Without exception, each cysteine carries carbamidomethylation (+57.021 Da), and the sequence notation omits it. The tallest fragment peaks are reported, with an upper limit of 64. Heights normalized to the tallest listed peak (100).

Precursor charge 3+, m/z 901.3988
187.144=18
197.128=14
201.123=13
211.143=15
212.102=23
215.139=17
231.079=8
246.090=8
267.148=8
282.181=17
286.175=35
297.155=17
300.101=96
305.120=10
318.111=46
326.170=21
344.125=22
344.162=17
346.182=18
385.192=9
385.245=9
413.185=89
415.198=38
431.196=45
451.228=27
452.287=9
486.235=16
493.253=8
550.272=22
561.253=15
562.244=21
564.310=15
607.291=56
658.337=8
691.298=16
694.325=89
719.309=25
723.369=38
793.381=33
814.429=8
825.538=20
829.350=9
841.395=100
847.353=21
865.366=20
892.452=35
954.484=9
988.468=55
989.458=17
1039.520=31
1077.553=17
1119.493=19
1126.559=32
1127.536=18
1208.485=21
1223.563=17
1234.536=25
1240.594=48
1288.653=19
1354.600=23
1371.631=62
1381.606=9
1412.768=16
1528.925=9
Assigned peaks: 344.125 = internal-PMD; 346.182 = y4; 493.253 = y5; 550.272 = y6; 607.291 = y7; 691.298 = b8; 694.325 = y8; 719.309 = internal-PMDLFD; 841.395 = y9; 847.353 = b10-H2O; 865.366 = b10; 988.468 = y10; 1119.493 = y11; 1208.485 = b13; 1234.536 = y12; 1381.606 = y13
Putative peptide: EGGVSGGFSSPMDLFDMFFSGGFGGGR 90%
Monoisotopic mass: 2701.1577 Da; Precursor mass error: +6.2 ppm; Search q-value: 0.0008; Source protein: DnaJ homolog subfamily A member 1 (PSYICH_LOCUS5665, A0A9P0CVB0); Residues: 74-100; Taxon: Psylliodes chrysocephalus

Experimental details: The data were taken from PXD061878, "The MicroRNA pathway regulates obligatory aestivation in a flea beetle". Source species: Psylliodes chrysocephalus. Conditions of this sample: material: whole body, adult females (pool of 4). Digestion of the proteins employed trypsin. Tandem mass spectra were obtained on Q Exactive by means of HCD fragmentation.